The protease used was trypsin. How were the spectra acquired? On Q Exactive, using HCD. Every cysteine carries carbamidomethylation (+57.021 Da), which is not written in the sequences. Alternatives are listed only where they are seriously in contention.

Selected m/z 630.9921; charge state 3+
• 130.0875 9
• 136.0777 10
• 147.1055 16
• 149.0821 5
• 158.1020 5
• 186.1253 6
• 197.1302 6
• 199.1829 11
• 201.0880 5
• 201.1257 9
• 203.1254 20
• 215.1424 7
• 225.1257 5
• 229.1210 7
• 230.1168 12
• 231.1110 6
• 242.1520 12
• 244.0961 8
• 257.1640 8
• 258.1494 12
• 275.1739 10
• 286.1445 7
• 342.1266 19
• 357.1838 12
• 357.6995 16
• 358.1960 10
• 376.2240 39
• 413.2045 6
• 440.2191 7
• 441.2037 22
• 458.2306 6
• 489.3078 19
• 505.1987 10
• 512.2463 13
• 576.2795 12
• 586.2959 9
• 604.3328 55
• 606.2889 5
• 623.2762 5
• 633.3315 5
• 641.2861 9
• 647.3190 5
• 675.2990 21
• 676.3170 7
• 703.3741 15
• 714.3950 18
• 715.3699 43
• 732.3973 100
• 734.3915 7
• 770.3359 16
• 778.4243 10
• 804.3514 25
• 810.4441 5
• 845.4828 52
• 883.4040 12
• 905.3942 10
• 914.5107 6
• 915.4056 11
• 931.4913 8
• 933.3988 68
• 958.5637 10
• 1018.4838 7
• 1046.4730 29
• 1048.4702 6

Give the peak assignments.
130.0875 y(1)-NH3 | 136.0777 immonium Y | 197.1302 IT-H2O internal | 201.0880 AE internal | 201.1257 DI-CO internal | 215.1424 IT internal | 229.1210 DI internal | 230.1168 TQ internal | 242.1520 IQ internal | 244.0961 QD internal | 257.1640 y(2)-H2O | 258.1494 y(2)-NH3 | 275.1739 y(2) | 286.1445 DVA internal | 357.6995 y(6)-H2O²⁺ | 376.2240 y(3) | 441.2037 PEDV internal | 458.2306 QDIT internal | 489.3078 y(4) | 505.1987 b(4) | 604.3328 y(5) | 641.2861 PEDVAE internal | 675.2990 b(6) | 714.3950 y(6)-H2O | 715.3699 y(6)-NH3 | 732.3973 y(6) | 804.3514 b(7) | 845.4828 y(7) | 905.3942 a(8) | 933.3988 b(8) | 958.5637 y(8) | 1018.4838 a(9) | 1046.4730 b(9)

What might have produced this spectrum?
1) YPEDVAEELIQDITQK (99%)

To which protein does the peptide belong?
Ezrin (EZR, P15311), residues 85 to 100.

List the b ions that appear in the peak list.
b4, b6, b7, b8 and b9.

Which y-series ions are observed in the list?
y2, y3, y4, y5, y6, y7 and y8.